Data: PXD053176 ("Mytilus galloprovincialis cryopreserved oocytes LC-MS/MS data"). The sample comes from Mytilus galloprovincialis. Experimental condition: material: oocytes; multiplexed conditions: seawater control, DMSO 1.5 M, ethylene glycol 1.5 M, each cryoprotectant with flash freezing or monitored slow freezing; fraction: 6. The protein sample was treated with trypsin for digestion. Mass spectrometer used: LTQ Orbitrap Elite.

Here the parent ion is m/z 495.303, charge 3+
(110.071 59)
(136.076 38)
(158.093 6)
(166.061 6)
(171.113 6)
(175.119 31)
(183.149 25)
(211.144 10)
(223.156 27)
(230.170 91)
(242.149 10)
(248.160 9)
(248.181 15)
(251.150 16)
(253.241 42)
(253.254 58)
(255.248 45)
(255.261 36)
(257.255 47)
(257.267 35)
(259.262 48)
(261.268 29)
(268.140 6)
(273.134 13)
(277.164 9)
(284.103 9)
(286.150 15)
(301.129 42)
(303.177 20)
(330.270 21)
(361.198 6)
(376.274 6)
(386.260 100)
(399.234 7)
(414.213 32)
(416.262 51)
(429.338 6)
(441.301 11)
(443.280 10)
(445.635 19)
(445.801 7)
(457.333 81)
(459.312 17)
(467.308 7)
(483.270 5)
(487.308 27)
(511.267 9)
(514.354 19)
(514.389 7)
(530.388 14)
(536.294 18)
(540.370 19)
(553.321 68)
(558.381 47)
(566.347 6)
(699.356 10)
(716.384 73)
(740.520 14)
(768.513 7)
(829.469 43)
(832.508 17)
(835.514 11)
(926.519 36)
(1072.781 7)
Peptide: VK[TMT6plex]TPLYHIQR
Probability: 99%
Chemical formula: C66[13C]4H115N18[15N]O16; Monoisotopic mass: 1482.8874 Da; Matched intensity: 59%; Observed mass: 1482.887 Da
Fragment matches: 175.12 is y1 +R, 303.18 is y2 +Q, 416.26 is y3 +I, 553.32 is y4 +H, 277.16 is y4^2, 716.38 is y5 +Y, 829.47 is y6 +L, 926.52 is y7 +P, 457.33 is b2 +VK[TMT6plex], 558.38 is b3 +T, 768.51 is b5 +PL, 158.09 is y1-17, 286.15 is y2-17, 399.23 is y3-17, 536.29 is y4-17, 699.36 is y5-17, 540.37 is b3-18, 429.34 is a2, 530.39 is a3, 740.52 is a5, 183.15 is internal PL-28, 211.14 is internal PL, 223.16 is internal HI-28, 242.15 is internal IQ, 251.15 is internal HI, 273.13 is internal YH-28, 301.13 is internal YH, 414.21 is internal LYH, 441.30 is internal K[TMT6plex]T-18, 459.31 is internal K[TMT6plex]T, 511.27 is internal PLYH, 110.07 is Imm-H, 136.08 is Imm-Y, 230.17 is cleaved tag